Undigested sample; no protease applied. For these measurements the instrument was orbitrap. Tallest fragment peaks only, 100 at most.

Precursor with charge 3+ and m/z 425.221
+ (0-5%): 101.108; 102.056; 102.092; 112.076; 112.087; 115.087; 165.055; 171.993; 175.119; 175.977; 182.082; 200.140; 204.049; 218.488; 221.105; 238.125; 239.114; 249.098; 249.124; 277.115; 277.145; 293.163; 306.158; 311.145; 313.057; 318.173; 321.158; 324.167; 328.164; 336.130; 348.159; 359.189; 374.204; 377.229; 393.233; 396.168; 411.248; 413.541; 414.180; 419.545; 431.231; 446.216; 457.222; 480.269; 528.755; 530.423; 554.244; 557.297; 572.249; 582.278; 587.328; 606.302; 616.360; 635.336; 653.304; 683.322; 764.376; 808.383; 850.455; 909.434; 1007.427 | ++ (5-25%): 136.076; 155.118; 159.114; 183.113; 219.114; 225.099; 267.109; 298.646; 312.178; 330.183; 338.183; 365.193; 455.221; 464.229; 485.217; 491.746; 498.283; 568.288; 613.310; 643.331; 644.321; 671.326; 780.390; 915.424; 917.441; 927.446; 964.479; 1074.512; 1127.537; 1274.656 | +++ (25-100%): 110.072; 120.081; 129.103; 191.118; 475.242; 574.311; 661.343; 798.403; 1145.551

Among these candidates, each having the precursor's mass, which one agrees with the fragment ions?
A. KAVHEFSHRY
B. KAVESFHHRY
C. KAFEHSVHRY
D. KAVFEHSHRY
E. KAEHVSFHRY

Option: C; peptide: KAFEHSVHRY. b and y ions matched in the spectrum: 7 for A, 7 for B, 13 for C, 7 for D and 7 for E.

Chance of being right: 99%
Peak annotations: 101.108 = a_1+ | 102.056 = imm(E) | 110.072 = imm(H) | 112.087 = imm(R-NH3) | 120.081 = imm(F) | 136.076 = imm(Y) | 182.082 = y_1+ | 183.113 = b_2-NH3+ | 191.118 = int AF-CO | 200.140 = b_2+ | 219.114 = int AF | 225.099 = int HS | 238.125 = y_3++ | 239.114 = int EH-CO | 249.098 = int EH-H2O | 267.109 = int EH | 298.646 = b_5-NH3++ | 306.158 = int HSV-H2O | 321.158 = y_2-NH3+ | 324.167 = int HSV | 330.183 = b_3-NH3+ | 338.183 = y_2+ | 348.159 = int AFE | 393.233 = int VHR | 396.168 = int FEH-H2O | 414.180 = int FEH | 419.545 = prec-NH3+++ | 455.221 = y_7-H2O++ | 464.229 = y_7++ | 475.242 = y_3+ | 480.269 = int SVHR | 485.217 = int AFEH | 528.755 = y_8-H2O++ | 574.311 = y_4+ | 613.310 = b_5+ | 643.331 = y_5-H2O+ | 644.321 = y_5-NH3+ | 661.343 = y_5+ | 683.322 = b_6-NH3+ | 780.390 = y_6-H2O+ | 798.403 = y_6+ | 909.434 = y_7-H2O+ | 927.446 = y_7+ | 1074.512 = y_8+ | 1127.537 = y_9-H2O+ | 1145.551 = y_9+